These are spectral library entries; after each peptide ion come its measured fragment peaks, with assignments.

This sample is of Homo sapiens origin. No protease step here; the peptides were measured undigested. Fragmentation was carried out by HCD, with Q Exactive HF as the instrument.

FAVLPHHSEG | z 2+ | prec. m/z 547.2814
<pre>
84.046 ... 4 (Imm-E-H2O)
84.082 ... 34
86.098 ... 23 (Imm-L/I)
102.056 ... 5 (Imm-E)
110.073 ... 19 (Imm-H)
120.082 ... 92 (Imm-F)
129.104 ... 38
132.103 ... 4
143.119 ... 9 (internal AV-CO)
154.088 ... 4
171.114 ... 15 (internal AV)
185.167 ... 12 (internal VL-CO)
189.089 ... 3 (internal SE-CO)
191.120 ... 53 (a2)
213.162 ... 6 (internal VL)
214.067 ... 8
217.084 ... 5 (internal SE)
219.115 ... 100 (b2)
225.100 ... 8 (internal HS)
235.121 ... 18 (internal PH)
273.162 ... 13
275.128 ... 10 (internal HH)
318.184 ... 39 (b3)
332.149 ... 12 (y6^2)
372.181 ... 14 (internal PHH)
388.691 ... 4 (y7^2)
390.155 ... 4
411.165 ... 9 (y4-H2O)
429.177 ... 36 (y4)
528.862 ... 14
529.857 ... 4
564.881 ... 6
566.237 ... 17 (y5)
576.219 ... 7
588.259 ... 5 (internal PHHSE)
645.280 ... 10 (y6-H2O)
663.290 ... 56 (y6)
776.374 ... 11 (y7)
875.445 ... 11 (y8)
946.481 ... 5 (y9)
</pre>
Confidence: 0.99

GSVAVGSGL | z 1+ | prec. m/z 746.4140
<pre>
70.066 ... 27
72.082 ... 30 (Imm-V)
84.082 ... 36
86.098 ... 17 (Imm-L/I)
110.072 ... 12
120.082 ... 7
123.082 ... 4
129.104 ... 40
143.119 ... 4
171.114 ... 9 (y2-H2O)
189.125 ... 7 (y2)
212.822 ... 21
225.162 ... 4
226.121 ... 26
228.136 ... 4 (internal AVG)
240.137 ... 5
244.131 ... 34 (b3)
258.147 ... 5 (y3-H2O)
270.147 ... 5
276.158 ... 7 (y3)
283.142 ... 5
287.174 ... 12 (a4)
297.158 ... 26 (b4-H2O)
298.179 ... 5
301.153 ... 5 (internal VGSG)
315.169 ... 100 (b4)
333.180 ... 9 (y4)
339.206 ... 6
354.180 ... 6
368.232 ... 11
369.216 ... 13
372.192 ... 9
386.243 ... 16 (a5)
396.226 ... 19 (b5-H2O)
414.238 ... 19 (b5)
432.249 ... 17 (y5)
441.212 ... 6
453.250 ... 6 (b6-H2O)
459.224 ... 5
503.286 ... 5 (y6)
</pre>
Confidence: 0.99

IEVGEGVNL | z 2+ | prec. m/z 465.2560
<pre>
70.066 ... 11
72.082 ... 85 (Imm-V)
74.061 ... 5
84.046 ... 6 (Imm-E-H2O)
84.082 ... 6
86.098 ... 100 (Imm-L/I)
87.057 ... 16 (Imm-N)
99.045 ... 4
102.056 ... 13 (Imm-E)
118.088 ... 28
120.082 ... 26
129.104 ... 12 (internal VG-CO)
132.103 ... 42 (y1)
141.067 ... 8
157.098 ... 7 (internal VG)
159.078 ... 16 (internal GE-CO)
183.114 ... 9
187.073 ... 18 (internal GE)
187.109 ... 7
200.141 ... 7
212.093 ... 9
213.067 ... 15
215.141 ... 17 (a2)
217.084 ... 7
229.120 ... 26 (y2-NH3)
233.152 ... 5
243.136 ... 27 (b2)
244.095 ... 8 (internal GEG)
246.147 ... 15 (y2)
286.142 ... 6 (internal EVG)
305.690 ... 16
343.164 ... 8 (internal VGEG)
361.029 ... 5
362.029 ... 5
414.238 ... 6
432.092 ... 4
447.300 ... 12
482.924 ... 7
567.280 ... 4 (b6-H2O)
585.292 ... 8 (b6)
</pre>
Confidence: 0.99

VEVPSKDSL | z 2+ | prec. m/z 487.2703
<pre>
70.066 ... 44 (Imm-P)
72.082 ... 100 (Imm-V)
84.046 ... 15 (Imm-E-H2O)
84.082 ... 44 (Imm-K-NH3)
86.098 ... 74 (Imm-L/I)
102.056 ... 13 (Imm-E)
104.072 ... 6
110.073 ... 21
115.088 ... 5
118.087 ... 8
120.082 ... 16
129.104 ... 85
132.103 ... 20 (y1)
136.077 ... 11
143.119 ... 6
154.087 ... 7
183.114 ... 5
185.166 ... 7
197.130 ... 7 (internal VP)
201.125 ... 50 (a2)
212.922 ... 27
229.120 ... 100 (b2)
242.188 ... 7
302.099 ... 6
313.190 ... 11 (internal PSK)
323.677 ... 13 (y6^2)
343.672 ... 11
427.004 ... 25
428.218 ... 7 (internal PSKD)
445.013 ... 7
462.259 ... 7 (y4)
468.871 ... 24
470.873 ... 12
488.879 ... 46
539.298 ... 7
646.347 ... 46 (y6)
686.332 ... 8
729.380 ... 6
745.416 ... 13 (y7)
757.373 ... 15
</pre>
Confidence: 0.99

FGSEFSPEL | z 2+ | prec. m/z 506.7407
<pre>
70.066 ... 98 (Imm-P)
72.082 ... 8
84.046 ... 7 (Imm-E-H2O)
86.098 ... 96 (Imm-L/I)
89.061 ... 8
91.059 ... 8
102.056 ... 21 (Imm-E)
120.082 ... 57 (Imm-F)
129.103 ... 8
132.103 ... 100 (y1)
157.099 ... 6 (internal SP-CO)
167.057 ... 10
185.094 ... 15 (internal SP)
199.110 ... 31 (internal PE-CO)
205.099 ... 10 (b2)
214.070 ... 13
217.084 ... 9 (internal SE)
227.105 ... 59 (internal PE)
243.136 ... 25 (y2-H2O)
256.094 ... 7 (internal GSE-H2O)
261.146 ... 6 (y2)
274.105 ... 7 (internal GSE)
274.121 ... 8 (b3-H2O)
292.131 ... 8 (b3)
300.065 ... 7
301.061 ... 9
314.137 ... 11 (internal SPE)
340.190 ... 14 (y3-H2O)
358.143 ... 6
358.200 ... 40 (y3)
375.169 ... 6
403.165 ... 13 (b4-H2O)
418.038 ... 6
420.997 ... 10
421.175 ... 8 (b4)
445.233 ... 8 (y4)
455.160 ... 8
472.187 ... 7
490.198 ... 8
637.266 ... 10 (b6-H2O)
</pre>
Confidence: 0.99

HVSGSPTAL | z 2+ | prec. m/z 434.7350
<pre>
70.066 ... 75 (Imm-P)
72.082 ... 32 (Imm-V)
74.061 ... 5 (Imm-T)
84.046 ... 9
84.082 ... 32
86.098 ... 100 (Imm-L/I)
102.056 ... 9
104.072 ... 9
110.073 ... 21 (Imm-H)
115.088 ... 4
120.082 ... 12
122.082 ... 12
129.104 ... 43
132.103 ... 75 (y1)
136.077 ... 7
154.088 ... 14
157.135 ... 11
171.114 ... 7 (internal PT-CO)
172.098 ... 6
173.094 ... 8 (internal TA)
181.099 ... 16 (internal PT-H2O)
197.131 ... 6
199.110 ... 5 (internal PT)
203.141 ... 38 (y2)
209.142 ... 18 (a2)
212.676 ... 5
212.689 ... 20
237.137 ... 39 (b2)
269.145 ... 6
282.618 ... 6
310.664 ... 18
315.657 ... 7
324.662 ... 29 (b7-H2O^2)
346.183 ... 16
450.214 ... 14 (b5-H2O)
468.224 ... 50 (b5)
622.302 ... 5
648.316 ... 37 (b7-H2O)
666.327 ... 8 (b7)
737.360 ... 5 (b8)
</pre>
Confidence: 0.99